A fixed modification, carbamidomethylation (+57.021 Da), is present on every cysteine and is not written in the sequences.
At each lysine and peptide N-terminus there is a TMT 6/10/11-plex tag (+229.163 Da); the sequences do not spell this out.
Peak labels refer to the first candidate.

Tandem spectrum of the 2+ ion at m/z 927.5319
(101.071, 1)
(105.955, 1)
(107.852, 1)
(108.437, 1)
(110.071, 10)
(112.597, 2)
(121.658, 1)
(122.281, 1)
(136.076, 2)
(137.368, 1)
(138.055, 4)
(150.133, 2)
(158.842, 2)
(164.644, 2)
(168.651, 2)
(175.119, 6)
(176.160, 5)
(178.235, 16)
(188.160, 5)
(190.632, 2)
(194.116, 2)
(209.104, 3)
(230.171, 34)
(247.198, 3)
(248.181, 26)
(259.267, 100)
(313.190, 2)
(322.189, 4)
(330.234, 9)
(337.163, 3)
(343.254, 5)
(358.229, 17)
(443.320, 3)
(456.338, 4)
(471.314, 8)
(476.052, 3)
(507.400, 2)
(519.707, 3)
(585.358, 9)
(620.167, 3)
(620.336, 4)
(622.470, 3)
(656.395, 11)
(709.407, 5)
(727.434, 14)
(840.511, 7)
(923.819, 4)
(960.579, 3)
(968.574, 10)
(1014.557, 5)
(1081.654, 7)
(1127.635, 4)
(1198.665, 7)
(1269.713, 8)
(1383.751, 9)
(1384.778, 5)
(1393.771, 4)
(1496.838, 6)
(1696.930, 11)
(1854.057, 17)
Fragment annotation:
175.119,y1 +R
1014.557,y8
1127.635,y9 +I
1198.665,y10 +A
1269.713,y11 +A
1383.751,y12 +N
1496.838,y13 +L
358.229,b1 +Q
471.314,b2 +L
585.358,b3 +N
656.395,b4 +A
727.434,b5 +A
840.511,b6 +I
968.574,b7 +Q
1081.654,b8 +L
709.407,b11^2 +HAQ
330.234,a1
443.320,a2
1854.057,precursor
313.190,int(AIQ)
322.189,int(LHA)
337.163,int(HAQ)
101.071,imm. Q
110.071,imm. H
136.076,imm. Y
230.171,whole tag
Top hit: QLNAAIQLHAQVYR
Estimated confidence: 99%
Chemical formula: C80[13C]4H137N24[15N]O22 | Monoisotopic mass: 1853.0475 Da | Precursor error: +1.0 ppm | Matched intensity: 48% | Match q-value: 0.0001 | From protein: Spore coat protein F (cotF, P23261) | Position in protein: 116-129 | Measured neutral mass: 1853.049 Da | Residues the ladder does not order: H9-Q11, V12-Y13

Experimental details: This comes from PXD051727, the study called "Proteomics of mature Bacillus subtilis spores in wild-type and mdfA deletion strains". The sample derives from Bacillus subtilis PY79. The sample: strain: PY79; material: mature spores; extract: high pH reversed-phase peptide fraction; fraction: 6. The digestion used trypsin. Spectra were acquired on Orbitrap Fusion.